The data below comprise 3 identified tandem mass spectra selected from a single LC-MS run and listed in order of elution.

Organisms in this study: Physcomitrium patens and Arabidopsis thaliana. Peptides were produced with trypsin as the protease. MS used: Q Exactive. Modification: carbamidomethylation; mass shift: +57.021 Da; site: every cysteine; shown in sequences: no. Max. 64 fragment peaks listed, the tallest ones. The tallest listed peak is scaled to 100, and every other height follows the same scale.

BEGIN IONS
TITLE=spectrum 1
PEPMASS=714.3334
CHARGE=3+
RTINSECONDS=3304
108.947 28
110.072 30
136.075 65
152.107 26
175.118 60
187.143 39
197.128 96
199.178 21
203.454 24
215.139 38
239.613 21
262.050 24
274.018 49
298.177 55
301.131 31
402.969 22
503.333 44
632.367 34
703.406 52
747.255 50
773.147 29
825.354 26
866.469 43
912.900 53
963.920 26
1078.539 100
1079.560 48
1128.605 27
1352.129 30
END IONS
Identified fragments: 136.08 -> imm Y, 152.11 -> y2^2, 175.12 -> y1, 187.14 -> a2, 197.13 -> b2-18, 215.14 -> b2, 298.18 -> b3-18, 503.33 -> y4, 632.37 -> y5, 703.41 -> y6, 866.47 -> y7, 912.90 -> y16^2, 1078.54 -> y9
Candidate sequences:
- LTTPSDANM[Oxidation]DPDYAESLKR via the M+1 peak	85%
- LTTP[Oxidation]SDANMDPDYAESLKR via the M+1 peak	5%
Localization is not certain.

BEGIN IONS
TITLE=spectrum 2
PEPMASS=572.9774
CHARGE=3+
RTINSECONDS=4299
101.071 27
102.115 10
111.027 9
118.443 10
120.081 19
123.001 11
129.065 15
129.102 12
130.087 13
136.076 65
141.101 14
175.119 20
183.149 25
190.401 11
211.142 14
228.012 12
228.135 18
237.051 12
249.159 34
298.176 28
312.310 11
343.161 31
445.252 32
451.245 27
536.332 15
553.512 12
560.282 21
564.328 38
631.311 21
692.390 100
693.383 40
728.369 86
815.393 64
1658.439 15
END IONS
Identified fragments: 101.07 -> imm Q, 120.08 -> imm F, 175.12 -> y1, 183.15 -> int PL-28, 211.14 -> int PL, 298.18 -> int PLS, 445.25 -> y4, 451.25 -> b3, 536.33 -> a4, 560.28 -> y5, 564.33 -> b4, 631.31 -> y6, 692.39 -> b5, 728.37 -> y7, 815.39 -> y8
Candidate sequences:
- RFFIQPLSPADAAQR	99%

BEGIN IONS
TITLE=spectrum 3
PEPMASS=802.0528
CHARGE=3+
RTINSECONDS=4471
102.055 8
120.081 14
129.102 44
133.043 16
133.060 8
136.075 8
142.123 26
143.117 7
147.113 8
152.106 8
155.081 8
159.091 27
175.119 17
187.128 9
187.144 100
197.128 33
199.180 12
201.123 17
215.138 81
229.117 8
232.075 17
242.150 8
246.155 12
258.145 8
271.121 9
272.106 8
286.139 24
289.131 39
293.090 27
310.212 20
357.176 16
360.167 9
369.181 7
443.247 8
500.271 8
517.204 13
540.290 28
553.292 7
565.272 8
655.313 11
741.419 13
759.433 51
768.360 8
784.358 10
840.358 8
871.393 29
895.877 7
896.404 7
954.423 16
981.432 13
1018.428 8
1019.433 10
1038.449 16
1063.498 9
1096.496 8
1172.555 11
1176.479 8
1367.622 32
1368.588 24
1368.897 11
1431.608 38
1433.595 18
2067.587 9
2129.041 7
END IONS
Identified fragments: 102.06 -> imm E, 120.08 -> imm F, 133.04 -> imm C(cam), 175.12 -> y1, 187.14 -> a2, 197.13 -> b2-18, 215.14 -> b2, 242.15 -> int GLA, 286.14 -> int IN[Deamidated]G, 310.21 -> b3-18, 357.18 -> int N[Deamidated]GLA, 360.17 -> int ACK, 443.25 -> b4, 500.27 -> b5, 540.29 -> y4, 655.31 -> y5, 784.36 -> y6, 871.39 -> y7, 895.88 -> y16^2, 954.42 -> y8-64, 1018.43 -> y8, 1019.43 -> y8+i, 1038.45 -> y19^2, 1176.48 -> y10, 1367.62 -> y13-64, 1431.61 -> y13
Candidate sequences:
- ITIN[Deamidated]GLACKPASSAM[Oxidation]SEDFAFR via the M+1 peak	90%